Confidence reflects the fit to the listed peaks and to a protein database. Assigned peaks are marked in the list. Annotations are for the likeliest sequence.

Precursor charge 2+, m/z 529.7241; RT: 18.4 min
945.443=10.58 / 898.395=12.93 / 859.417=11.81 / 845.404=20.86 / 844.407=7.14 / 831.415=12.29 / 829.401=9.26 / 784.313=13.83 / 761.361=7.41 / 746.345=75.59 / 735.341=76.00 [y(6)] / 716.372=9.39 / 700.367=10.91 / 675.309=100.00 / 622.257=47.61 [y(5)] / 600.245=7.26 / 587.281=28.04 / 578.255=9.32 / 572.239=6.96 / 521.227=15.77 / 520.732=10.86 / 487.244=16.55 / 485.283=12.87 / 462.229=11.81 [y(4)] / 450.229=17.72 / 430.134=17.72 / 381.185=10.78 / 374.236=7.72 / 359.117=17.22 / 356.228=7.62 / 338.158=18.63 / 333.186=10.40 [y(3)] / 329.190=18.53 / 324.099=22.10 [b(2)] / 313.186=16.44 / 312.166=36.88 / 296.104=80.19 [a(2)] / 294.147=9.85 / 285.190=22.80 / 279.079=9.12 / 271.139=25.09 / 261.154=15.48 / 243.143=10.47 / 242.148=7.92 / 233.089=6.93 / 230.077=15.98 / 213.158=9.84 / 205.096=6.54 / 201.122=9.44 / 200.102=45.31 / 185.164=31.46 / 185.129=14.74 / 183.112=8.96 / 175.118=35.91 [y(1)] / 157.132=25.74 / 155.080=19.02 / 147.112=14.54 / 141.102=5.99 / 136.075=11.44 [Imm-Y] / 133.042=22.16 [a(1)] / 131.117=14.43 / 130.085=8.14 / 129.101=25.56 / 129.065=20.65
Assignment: C(cam)YLC(cam)ESAR
Certainty: 0.99
Modifications: carbamidomethylation on C1 and carbamidomethylation on C4; Monoisotopic mass: 1057.4321 Da; Intensity explained: 25%; Bond coverage: 5 of 7; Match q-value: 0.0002; Protein match: Exocyst component Exo84 C-terminal domain-containing protein (exoc-8, Q95Q35); Location: 226-233; Neutral mass: 1057.434 Da; Order not shown by the fragments: C1-Y2, S6-A7

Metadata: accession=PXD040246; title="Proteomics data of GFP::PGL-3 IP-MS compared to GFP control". Organism: Caenorhabditis elegans. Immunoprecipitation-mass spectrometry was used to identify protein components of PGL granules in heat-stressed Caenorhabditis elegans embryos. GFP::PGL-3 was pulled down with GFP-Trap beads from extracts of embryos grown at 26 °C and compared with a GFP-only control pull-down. The sample: material: embryos; treatment: heat stress (26 °C); extract: GFP-Trap immunoprecipitation. Enzymatic digestion was performed using trypsin. The instrument was Orbitrap Exploris 480, and the fragmentation method was HCD.